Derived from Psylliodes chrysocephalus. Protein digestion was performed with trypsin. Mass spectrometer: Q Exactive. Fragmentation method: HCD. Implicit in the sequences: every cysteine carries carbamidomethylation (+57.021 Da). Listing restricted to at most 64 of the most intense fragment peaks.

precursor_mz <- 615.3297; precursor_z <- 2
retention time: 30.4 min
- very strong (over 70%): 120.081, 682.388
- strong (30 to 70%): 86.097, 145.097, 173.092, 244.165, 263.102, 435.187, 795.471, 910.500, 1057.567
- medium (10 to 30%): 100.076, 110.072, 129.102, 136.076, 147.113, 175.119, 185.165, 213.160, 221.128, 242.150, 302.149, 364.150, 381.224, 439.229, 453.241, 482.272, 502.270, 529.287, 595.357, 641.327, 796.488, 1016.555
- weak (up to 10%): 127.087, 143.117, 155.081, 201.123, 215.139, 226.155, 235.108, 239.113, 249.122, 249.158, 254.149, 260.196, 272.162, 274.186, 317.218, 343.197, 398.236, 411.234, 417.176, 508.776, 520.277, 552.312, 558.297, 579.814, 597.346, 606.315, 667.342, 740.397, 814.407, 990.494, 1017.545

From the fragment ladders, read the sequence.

Given a precursor m/z of 615.3297 and a charge of 2+, the neutral mass equals 1228.645 Da.

Stepping through the y ions from the C-terminus, beginning from water plus a proton (19.018):
y1 147.113: +128.095 = K
y2 244.165: +97.052 = P
y3 381.224: +137.059 = H
y4 482.272: +101.048 = T
y5 595.357: +113.085 = L/I
y6 682.388: +87.031 = S
y7 795.471: +113.083 = L/I
y8 910.500: +115.029 = D
y9 1057.567: +147.067 = F
Gap from the last y ion to MH+: 172.09 = perhaps A + T (order unknown)

b series, read from the N-terminus, starting from a proton (1.007):
b2 173.092: +172.085 = perhaps A + T (order unknown)
b4 435.187: +262.095 = perhaps D + F, or M + M (order unknown)

Result: [gap 172.085]FDLSLTHPK, incomplete where a mass is shown. Mass does not tell L from I, so L stands for either.

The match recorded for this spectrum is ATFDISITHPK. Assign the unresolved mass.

AT weighs 172.085, for the gap of 172.085.
Whole peptide: calculated 1228.645 Da, measured 1228.645.

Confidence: 99%
Interpreted peaks: Imm-L/I 86.097, Imm-H 110.072, Imm-F 120.081, y1-H2O 129.102, a2 145.097, y1 147.113, b2-H2O 155.081, b2 173.092, internal-IS 201.123, internal-IT 215.139, internal-TF-CO 221.128, y2-H2O 226.155, internal-FD-CO 235.108, internal-TH 239.113, y2 244.165, internal-TF 249.122, internal-FD 263.102, b3-H2O 302.149, internal-TFD 364.150, y3 381.224, y7++ 398.236, b4-H2O 417.176, b4 435.187, internal-SITH 439.229, y4 482.272, y9-H2O++ 520.277, y9++ 529.287, y10++ 579.814, y5 595.357, y6 682.388, y7 795.471, y8 910.500, y9 1057.567